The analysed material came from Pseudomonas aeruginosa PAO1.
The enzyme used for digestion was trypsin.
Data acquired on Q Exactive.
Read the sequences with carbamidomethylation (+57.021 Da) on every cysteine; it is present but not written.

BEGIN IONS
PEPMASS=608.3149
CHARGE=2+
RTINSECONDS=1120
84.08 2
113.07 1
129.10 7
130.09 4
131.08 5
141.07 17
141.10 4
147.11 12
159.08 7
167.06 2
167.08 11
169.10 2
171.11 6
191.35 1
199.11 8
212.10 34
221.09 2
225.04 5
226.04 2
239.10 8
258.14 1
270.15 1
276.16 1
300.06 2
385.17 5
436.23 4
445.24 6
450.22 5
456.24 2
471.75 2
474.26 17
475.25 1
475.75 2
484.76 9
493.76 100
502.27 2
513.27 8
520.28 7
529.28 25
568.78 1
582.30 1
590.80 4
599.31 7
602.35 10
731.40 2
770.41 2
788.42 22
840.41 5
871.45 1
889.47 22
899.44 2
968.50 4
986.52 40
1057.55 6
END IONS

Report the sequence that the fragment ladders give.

The precursor is at m/z 608.3149, its charge is 2+, and its neutral mass is 1214.615 Da.

y ions in order from the C-terminus, measured from water plus a proton (19.018):
y1 147.11: +128.09 = K
y2 276.16: +129.05 = E
y4 474.26: +198.10 = maybe P + T; order not shown
y5 602.35: +128.09 = K
y6 731.40: +129.05 = E
y7 788.42: +57.02 = G
y8 889.47: +101.05 = T
y9 986.52: +97.05 = P
y10 1057.55: +71.03 = A
Delta mass, final y ion to intact peptide (MH+): 158.07 = maybe A + S, or G + T; order not shown

From these steps alone: <158.07>APTGEK<198.10>EK.

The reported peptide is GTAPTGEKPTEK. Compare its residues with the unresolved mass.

158.07: GT, 158.069 by calculation
198.10: PT, 198.100 by calculation
Total: 1214.614 Da calculated, 1214.615 Da from the precursor.

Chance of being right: 0.99
Fragment annotation: 147.11 y1 +K; 276.16 y2 +E; 474.26 y4 +PT; 602.35 y5 +K; 731.40 y6 +E; 788.42 y7 +G; 889.47 y8 +T; 445.24 y8^2; 986.52 y9 +P; 493.76 y9^2; 1057.55 y10 +A; 529.28 y10^2; 159.08 b2 +GT; 129.10 y1-H2O; 130.09 y1-NH3; 258.14 y2-H2O; 456.24 y4-H2O; 770.41 y7-H2O; 871.45 y8-H2O; 436.23 y8-H2O^2; 968.50 y9-H2O; 484.76 y9-H2O^2; 520.28 y10-H2O^2; 141.07 b2-H2O; 212.10 b3-H2O; 131.08 a2; 599.31 precursor-H2O^2; 141.10 int(AP-CO); 169.10 int(AP); 171.11 int(PT-CO); 199.11 int(PT); 270.15 int(TAP); 385.17 int(PTGE); 513.27 int(PTGEK); 84.08 imm K-NH3